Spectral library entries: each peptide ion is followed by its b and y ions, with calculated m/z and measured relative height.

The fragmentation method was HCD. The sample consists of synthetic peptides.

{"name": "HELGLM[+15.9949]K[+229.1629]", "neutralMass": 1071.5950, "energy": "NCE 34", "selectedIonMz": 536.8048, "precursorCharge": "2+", "peaks": [[267.11, 100, "b2"], [806.50, 48, "y5"], [693.42, 34, "y4"], [376.28, 26, "y1"], [523.31, 20, "y2"], [380.19, 18, "b3"], [935.54, 14, "y6"], [550.30, 9, "b5"], [437.21, 8, "b4"], [636.40, 6, "y3"]]}

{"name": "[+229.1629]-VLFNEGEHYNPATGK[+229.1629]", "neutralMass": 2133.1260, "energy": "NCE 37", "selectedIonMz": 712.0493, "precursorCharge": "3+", "peaks": [[702.43, 100, "y5"], [1018.54, 81, "b7"], [578.30, 55, "b8²⁺"], [703.43, 45, "b4"], [534.34, 38, "y3"], [816.48, 32, "y6"], [433.30, 26, "y2"], [889.50, 21, "b6"], [376.28, 20, "y1"], [605.38, 19, "y4"], [442.32, 17, "b2"], [716.86, 17, "b10²⁺"], [832.48, 17, "b5"], [329.24, 15, "b1"], [589.39, 12, "b3"], [979.54, 11, "y7"], [659.84, 8, "b9²⁺"], [1155.60, 6, "b8"], [351.72, 4, "y5²⁺"], [765.38, 3, "b11²⁺"], [558.80, 2, "y8²⁺"], [651.84, 1, "y10²⁺"], [800.90, 1, "b12²⁺"], [1116.60, 1, "y8"], [1432.71, 1, "b10"]]}

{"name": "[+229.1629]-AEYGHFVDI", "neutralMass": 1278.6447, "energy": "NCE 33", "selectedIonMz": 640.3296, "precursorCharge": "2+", "peaks": [[394.20, 100, "b5²⁺"], [467.73, 48, "b6²⁺"], [574.78, 35, "b8²⁺"], [650.33, 20, "b4"], [787.39, 15, "b5"], [517.27, 13, "b7²⁺"], [430.25, 3, "b2"], [247.13, 2, "y2"], [593.31, 2, "b3"], [934.46, 2, "b6"]]}

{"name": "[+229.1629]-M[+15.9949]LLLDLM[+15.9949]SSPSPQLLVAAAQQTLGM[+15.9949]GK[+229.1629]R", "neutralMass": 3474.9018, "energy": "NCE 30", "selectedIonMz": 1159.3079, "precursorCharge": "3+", "peaks": [[1106.13, 100, "y19²⁺"], [831.48, 80, "b5"], [1265.67, 60, "b9"], [1323.22, 60, "y23²⁺"], [603.37, 40, "b3"], [716.46, 40, "b4"], [944.57, 40, "b6"], [1014.09, 40, "y17²⁺"], [1091.60, 40, "b7"], [1149.64, 40, "y20²⁺"], [1193.16, 40, "y21²⁺"], [1266.68, 40, "y22²⁺"], [1380.73, 40, "y24²⁺"], [1405.78, 40, "y11"], [1476.82, 40, "y12"], [377.21, 20, "b1"], [738.91, 20, "y12²⁺"], [1178.64, 20, "b8"], [1263.70, 20, "y9"], [1334.74, 20, "y10"], [1437.27, 20, "y25²⁺"], [1449.75, 20, "b11"]]}

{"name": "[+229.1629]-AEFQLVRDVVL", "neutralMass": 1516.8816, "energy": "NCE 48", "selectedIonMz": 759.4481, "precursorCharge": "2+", "peaks": [[705.38, 100, "b4"], [430.25, 96, "b2"], [577.32, 64, "b3"], [301.21, 62, "b1"], [818.46, 33, "b5"], [231.17, 17, "y2"], [594.83, 14, "b8²⁺"], [917.53, 7, "b6"], [537.32, 6, "b7²⁺"], [601.37, 6, "y5"], [700.44, 5, "y6"], [1088.65, 4, "y9"], [132.10, 3, "y1"], [813.52, 3, "y7"], [941.58, 3, "y8"], [1217.69, 2, "y10"]]}

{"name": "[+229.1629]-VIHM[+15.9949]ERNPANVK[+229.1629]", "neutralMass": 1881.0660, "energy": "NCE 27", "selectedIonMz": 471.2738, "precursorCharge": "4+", "peaks": [[376.28, 100, "y1"], [431.90, 100, "b9³⁺"], [589.39, 95, "y3"], [469.92, 87, "b10³⁺"], [563.31, 60, "b7²⁺"], [704.37, 51, "b10²⁺"], [475.34, 42, "y2"], [408.22, 40, "b8³⁺"], [375.87, 31, "b7³⁺"], [647.35, 31, "b9²⁺"], [290.19, 24, "b3²⁺"], [652.35, 20, "y9²⁺"], [442.32, 18, "b2"], [578.84, 13, "y8²⁺"], [238.18, 7, "y2²⁺"], [363.71, 7, "b4²⁺"], [502.94, 7, "b11³⁺"], [611.83, 5, "b8²⁺"], [295.20, 4, "y3²⁺"], [329.24, 4, "b1"], [480.92, 4, "y10³⁺"], [514.31, 4, "y7²⁺"], [660.42, 4, "y4"], [379.24, 2, "y5²⁺"], [506.28, 2, "b6²⁺"]]}

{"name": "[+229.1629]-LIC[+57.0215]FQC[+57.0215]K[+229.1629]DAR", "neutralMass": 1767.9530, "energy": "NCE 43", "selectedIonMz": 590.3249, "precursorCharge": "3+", "peaks": [[246.16, 100, "y2"], [343.25, 54, "b1"], [175.12, 44, "y1"], [456.34, 36, "b2"], [616.37, 21, "b3"], [361.18, 4, "y3"], [1313.63, 4, "y8"], [762.41, 3, "b8²⁺"], [763.44, 3, "b4"], [891.50, 3, "b5"], [1006.53, 3, "y6"]]}

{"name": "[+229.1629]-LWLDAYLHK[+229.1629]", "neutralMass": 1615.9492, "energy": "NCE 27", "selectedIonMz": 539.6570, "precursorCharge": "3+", "peaks": [[513.33, 100, "y2"], [257.17, 75, "y2²⁺"], [430.76, 65, "y5²⁺"], [376.28, 60, "y1"], [991.55, 55, "b6"], [757.44, 53, "b4"], [828.48, 43, "b5"], [313.71, 32, "y3²⁺"], [626.42, 24, "y3"], [1104.63, 22, "b7"], [621.35, 15, "b8²⁺"], [395.24, 10, "y4²⁺"], [637.86, 7, "y8²⁺"], [529.33, 4, "b2"], [343.25, 3, "b1"]]}

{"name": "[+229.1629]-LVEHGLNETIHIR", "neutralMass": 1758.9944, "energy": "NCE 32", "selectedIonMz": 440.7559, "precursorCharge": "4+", "peaks": [[425.26, 100, "y3"], [571.37, 73, "b3"], [496.79, 62, "b7²⁺"], [561.31, 53, "b8²⁺"], [383.23, 50, "b5²⁺"], [213.13, 43, "y3²⁺"], [288.20, 34, "y2"], [538.35, 32, "y4"], [354.72, 31, "b4²⁺"], [442.32, 28, "b2"], [175.12, 24, "y1"], [439.77, 20, "b6²⁺"], [639.39, 20, "y5"], [343.25, 19, "b1"], [611.84, 16, "b9²⁺"], [882.48, 13, "y7"], [397.22, 9, "y10³⁺"], [526.80, 9, "y9²⁺"], [768.44, 9, "y6"], [595.33, 8, "y10²⁺"], [708.42, 8, "b4"], [441.74, 7, "y7²⁺"], [269.68, 6, "y4²⁺"], [765.45, 6, "b5"], [878.53, 6, "b6"], [320.20, 4, "y5²⁺"], [498.29, 4, "y8²⁺"], [1052.58, 3, "y9"], [384.72, 2, "y6²⁺"], [995.56, 1, "y8"]]}

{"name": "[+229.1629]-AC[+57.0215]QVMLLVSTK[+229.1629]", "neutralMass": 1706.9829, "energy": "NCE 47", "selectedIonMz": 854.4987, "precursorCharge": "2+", "peaks": [[589.30, 100, "b3"], [688.36, 73, "b4"], [461.24, 68, "b2"], [301.21, 62, "b1"], [819.41, 52, "b5"], [376.28, 34, "y1"], [564.36, 22, "y3"], [477.32, 18, "y2"], [932.49, 18, "b6"], [663.42, 11, "y4"], [776.51, 4, "y5"], [1045.57, 4, "b7"], [889.59, 2, "y6"]]}

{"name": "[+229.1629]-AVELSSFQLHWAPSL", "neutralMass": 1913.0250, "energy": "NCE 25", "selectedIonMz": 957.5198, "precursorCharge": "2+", "peaks": [[799.93, 100, "b12²⁺"], [764.41, 39, "b11²⁺"], [671.37, 34, "b10²⁺"], [316.19, 9, "y3"], [1204.68, 9, "b9"], [1091.59, 5, "b8"], [1341.74, 5, "b10"], [110.07, 4, "imm H"], [710.36, 4, "y6"], [891.97, 4, "b14²⁺"], [387.22, 3, "y4"], [400.28, 2, "b2"], [529.32, 2, "b3"], [848.46, 2, "b13²⁺"], [1527.82, 2, "b11"], [301.21, 1, "b1"], [573.30, 1, "y5"], [642.40, 1, "b4"], [816.47, 1, "b6"], [823.45, 1, "y7"], [963.53, 1, "b7"], [1598.85, 1, "b12"]]}